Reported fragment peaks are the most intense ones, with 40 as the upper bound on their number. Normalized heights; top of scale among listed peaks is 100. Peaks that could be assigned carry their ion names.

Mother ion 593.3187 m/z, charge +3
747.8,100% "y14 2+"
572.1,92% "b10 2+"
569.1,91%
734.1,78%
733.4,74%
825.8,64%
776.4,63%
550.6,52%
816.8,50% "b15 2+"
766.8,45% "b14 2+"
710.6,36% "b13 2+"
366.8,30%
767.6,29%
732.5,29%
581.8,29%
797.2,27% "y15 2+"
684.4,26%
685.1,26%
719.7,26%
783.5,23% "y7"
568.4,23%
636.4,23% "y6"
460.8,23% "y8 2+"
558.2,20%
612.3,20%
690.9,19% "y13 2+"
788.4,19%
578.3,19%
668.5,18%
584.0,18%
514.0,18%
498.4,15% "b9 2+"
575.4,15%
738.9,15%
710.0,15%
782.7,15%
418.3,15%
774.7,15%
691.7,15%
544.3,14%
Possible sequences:
1. K[Carbamidomethyl]VLSNMGAHFGGYLVK: doubtful, 35%
2. [Carbamidomethyl]-KVLSNMGAHFGGYLVK: doubtful, 25%
The peaks do not settle the modification site.
Measured neutral mass: 1776.934 Da

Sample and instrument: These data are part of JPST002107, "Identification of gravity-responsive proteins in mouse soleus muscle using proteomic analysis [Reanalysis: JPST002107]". organism=Mus musculus. Protease: trypsin. The peptide ions were fragmented by CID; the mass spectrometer was LTQ Orbitrap Elite. Fragments were measured at unit resolution, so match them within 0.5 m/z.